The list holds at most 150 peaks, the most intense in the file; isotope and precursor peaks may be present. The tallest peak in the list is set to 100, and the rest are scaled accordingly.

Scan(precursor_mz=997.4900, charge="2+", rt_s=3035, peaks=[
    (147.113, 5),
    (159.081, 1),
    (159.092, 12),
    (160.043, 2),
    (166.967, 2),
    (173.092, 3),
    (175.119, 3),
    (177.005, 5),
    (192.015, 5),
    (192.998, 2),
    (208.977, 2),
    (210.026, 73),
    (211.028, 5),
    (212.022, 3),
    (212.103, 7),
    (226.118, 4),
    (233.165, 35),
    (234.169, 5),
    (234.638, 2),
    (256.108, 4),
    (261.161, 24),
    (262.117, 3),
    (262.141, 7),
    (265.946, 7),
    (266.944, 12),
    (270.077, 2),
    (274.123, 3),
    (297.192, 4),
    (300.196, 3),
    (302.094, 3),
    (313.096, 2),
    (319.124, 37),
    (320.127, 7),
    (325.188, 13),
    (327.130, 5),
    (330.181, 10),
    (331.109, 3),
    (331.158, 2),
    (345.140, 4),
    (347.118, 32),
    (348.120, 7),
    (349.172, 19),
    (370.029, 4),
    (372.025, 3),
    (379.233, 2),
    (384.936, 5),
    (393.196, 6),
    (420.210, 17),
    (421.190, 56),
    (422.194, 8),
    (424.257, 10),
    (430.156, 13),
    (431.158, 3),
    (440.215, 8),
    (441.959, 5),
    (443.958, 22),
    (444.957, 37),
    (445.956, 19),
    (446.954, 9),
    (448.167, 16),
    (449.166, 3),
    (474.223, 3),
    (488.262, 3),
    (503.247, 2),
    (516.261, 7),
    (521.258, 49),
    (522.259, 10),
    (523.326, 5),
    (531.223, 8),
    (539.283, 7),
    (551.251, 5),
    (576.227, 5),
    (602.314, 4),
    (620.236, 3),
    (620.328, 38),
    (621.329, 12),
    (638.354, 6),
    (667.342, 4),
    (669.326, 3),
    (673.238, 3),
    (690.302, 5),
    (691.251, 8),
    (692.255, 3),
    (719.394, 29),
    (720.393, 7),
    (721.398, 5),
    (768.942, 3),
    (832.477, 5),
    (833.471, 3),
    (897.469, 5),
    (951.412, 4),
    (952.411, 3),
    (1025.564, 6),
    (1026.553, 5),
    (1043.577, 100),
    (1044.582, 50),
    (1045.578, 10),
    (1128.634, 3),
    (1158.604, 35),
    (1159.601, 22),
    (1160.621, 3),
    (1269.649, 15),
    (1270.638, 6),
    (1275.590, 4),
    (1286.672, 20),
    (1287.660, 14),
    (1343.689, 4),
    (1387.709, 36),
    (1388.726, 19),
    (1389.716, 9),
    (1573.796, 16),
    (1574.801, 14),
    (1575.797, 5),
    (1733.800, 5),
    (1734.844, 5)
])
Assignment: FIC(+57.02)WTQDPNIVVTASDK (0.99)
Calculated monoisotopic mass: 1992.9615 Da
Precursor error: +2.0 ppm
Matched intensity: 69%
Bonds covered: 14 of 16
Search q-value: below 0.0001
Protein: Serine-threonine kinase receptor-associated protein (FUG_LOCUS220957, A0A2H3G5K8)
Location: 171-187
Protein's organism: Gibberella zeae
Measured neutral mass: 1992.965 Da
Labelled peaks:
y1: 147.113
immonium W: 159.092
TA internal: 173.092
PN internal: 212.103
a2: 233.165
a2 13C: 234.169
b2: 261.161
y2: 262.141
IC(+57.02) internal: 274.123
C(+57.02)W-CO internal: 319.124
C(+57.02)W-CO internal 13C: 320.127
PNI internal: 325.188
DPN internal: 327.130
y3-H2O: 331.158
TQD internal: 345.140
C(+57.02)W internal: 347.118
C(+57.02)W internal 13C: 348.120
y3: 349.172
a3: 393.196
y4: 420.210
b3: 421.190
b3 13C: 422.194
PNIV internal: 424.257
C(+57.02)WT-H2O internal: 430.156
C(+57.02)WT-H2O internal 13C: 431.158
DPNI internal: 440.215
C(+57.02)WT internal: 448.167
y5-H2O: 503.247
y5: 521.258
y5 13C: 522.259
PNIVV internal: 523.326
WTQD internal: 531.223
C(+57.02)WTQ internal: 576.227
y6-H2O: 602.314
y6: 620.328
y6 13C: 621.329
b5-H2O: 690.302
y7: 719.394
y7 13C: 720.393
y7 13C2: 721.398
y8: 832.477
b7: 951.412
b7 13C: 952.411
y10-H2O: 1025.564
y10-NH3: 1026.553
y10: 1043.577
y10 13C: 1044.582
y10 13C2: 1045.578
y11: 1158.604
y11 13C: 1159.601
y12-NH3: 1269.649
b10: 1275.590
y12: 1286.672
y13: 1387.709
y14: 1573.796
y14 13C: 1574.801
y14 13C2: 1575.797

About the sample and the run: The specimen is from Fusarium graminearum. The sample: extract: stress granule-enriched fraction. The sample was digested using trypsin. Instrument | Q Exactive.